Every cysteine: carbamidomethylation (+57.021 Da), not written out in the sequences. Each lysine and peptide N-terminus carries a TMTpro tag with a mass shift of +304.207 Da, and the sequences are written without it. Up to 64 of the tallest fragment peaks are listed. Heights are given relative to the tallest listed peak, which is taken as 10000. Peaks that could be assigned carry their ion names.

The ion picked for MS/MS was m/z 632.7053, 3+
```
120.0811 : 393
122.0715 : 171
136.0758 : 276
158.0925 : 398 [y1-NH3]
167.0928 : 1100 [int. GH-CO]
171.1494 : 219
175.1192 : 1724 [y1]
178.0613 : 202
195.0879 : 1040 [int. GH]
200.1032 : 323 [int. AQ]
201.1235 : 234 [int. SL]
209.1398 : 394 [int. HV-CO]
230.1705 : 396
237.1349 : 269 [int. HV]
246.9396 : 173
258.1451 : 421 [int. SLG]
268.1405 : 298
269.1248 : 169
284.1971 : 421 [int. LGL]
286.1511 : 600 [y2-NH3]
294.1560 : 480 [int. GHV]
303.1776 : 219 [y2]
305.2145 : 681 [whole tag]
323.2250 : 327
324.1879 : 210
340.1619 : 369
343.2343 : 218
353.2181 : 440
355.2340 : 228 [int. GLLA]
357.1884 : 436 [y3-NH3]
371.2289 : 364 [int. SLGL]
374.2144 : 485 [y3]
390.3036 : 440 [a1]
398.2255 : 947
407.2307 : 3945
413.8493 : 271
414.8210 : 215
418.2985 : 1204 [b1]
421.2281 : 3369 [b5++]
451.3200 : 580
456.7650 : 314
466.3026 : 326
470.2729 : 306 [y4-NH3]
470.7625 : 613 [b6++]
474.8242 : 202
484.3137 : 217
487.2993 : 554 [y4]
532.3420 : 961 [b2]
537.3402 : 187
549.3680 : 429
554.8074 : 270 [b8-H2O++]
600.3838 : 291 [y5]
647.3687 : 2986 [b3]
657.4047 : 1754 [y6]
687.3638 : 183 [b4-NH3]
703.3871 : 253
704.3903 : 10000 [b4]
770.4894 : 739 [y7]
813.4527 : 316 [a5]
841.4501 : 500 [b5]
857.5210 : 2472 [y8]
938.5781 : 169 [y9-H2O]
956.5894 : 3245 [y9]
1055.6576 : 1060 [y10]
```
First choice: LNDGHVVSLGLLAQR, 99%
Modifications: only the fixed ones
Calculated monoisotopic mass: 1895.0913 Da
Mass error: +1.4 ppm
Cleavages seen: 14 of 14
From protein: Ras-specific guanine nucleotide-releasing factor 1 (Rasgrf1, P28818)
Residues: 7-21
Protein's organism: Rattus norvegicus
Neutral mass: 1895.094 Da
Residues the ladder does not order: none

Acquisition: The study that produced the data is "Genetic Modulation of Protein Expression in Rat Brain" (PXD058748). The sample was taken from Rattus norvegicus. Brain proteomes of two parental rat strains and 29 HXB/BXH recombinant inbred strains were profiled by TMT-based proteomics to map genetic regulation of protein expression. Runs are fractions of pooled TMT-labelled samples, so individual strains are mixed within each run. Experimental condition: material: whole brain. Proteins were digested with trypsin. Setup: Orbitrap Fusion, HCD.